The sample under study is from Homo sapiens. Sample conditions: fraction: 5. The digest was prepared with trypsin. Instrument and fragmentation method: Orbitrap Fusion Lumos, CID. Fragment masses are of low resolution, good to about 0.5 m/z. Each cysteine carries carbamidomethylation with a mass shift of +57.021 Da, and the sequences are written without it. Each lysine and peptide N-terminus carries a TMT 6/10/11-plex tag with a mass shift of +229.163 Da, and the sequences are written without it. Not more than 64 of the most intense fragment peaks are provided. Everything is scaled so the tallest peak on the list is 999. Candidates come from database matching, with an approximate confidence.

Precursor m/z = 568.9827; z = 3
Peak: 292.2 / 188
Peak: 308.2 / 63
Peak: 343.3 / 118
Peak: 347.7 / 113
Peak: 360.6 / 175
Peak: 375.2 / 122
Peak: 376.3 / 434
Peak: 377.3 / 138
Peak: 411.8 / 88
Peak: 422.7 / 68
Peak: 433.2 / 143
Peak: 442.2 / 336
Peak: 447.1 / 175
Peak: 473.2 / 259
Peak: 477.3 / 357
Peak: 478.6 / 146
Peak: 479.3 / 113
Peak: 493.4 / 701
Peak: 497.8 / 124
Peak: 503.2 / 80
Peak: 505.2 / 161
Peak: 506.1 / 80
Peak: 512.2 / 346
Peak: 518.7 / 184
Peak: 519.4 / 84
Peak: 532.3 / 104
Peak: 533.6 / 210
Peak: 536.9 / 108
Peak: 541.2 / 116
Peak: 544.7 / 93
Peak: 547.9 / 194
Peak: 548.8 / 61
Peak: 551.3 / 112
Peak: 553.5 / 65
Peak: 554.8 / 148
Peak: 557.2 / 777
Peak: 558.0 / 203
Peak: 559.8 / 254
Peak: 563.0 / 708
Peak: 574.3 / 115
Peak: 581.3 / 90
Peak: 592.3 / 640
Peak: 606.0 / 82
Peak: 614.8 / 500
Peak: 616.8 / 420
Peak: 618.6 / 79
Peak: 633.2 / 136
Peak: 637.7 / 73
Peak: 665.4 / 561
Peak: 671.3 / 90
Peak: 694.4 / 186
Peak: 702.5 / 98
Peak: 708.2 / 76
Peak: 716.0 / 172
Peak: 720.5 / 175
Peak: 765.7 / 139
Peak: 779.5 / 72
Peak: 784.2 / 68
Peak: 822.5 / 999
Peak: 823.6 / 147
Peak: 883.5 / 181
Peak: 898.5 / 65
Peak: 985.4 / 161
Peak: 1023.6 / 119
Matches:
1. FFGLQYQDTK | 0.99
PTMs: only the fixed ones; Chemical formula: C75[13C]8H123N15[15N]2O21; Calculated monoisotopic mass: 1703.9289 Da; Matched intensity: 45%; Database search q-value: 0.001; Protein match: Moesin (MSN, P26038); Position in protein: 44-53; Protein's organism: Homo sapiens; Order not fixed by the main ion series: F1-G3
Fragment matches:
ion	m/z
y1	376.3
y2	477.3
y3	592.3
y4	720.5
y5	883.5
y5++	442.2
b3	581.3
b4	694.4
b5	822.5
b5++	411.8
b6++	493.4
b7++	557.2
b8++	614.8
y3-H2O	574.3
b8-H2O++	606.0
a3	553.5
y1 isotope	377.3
b5 isotope	823.6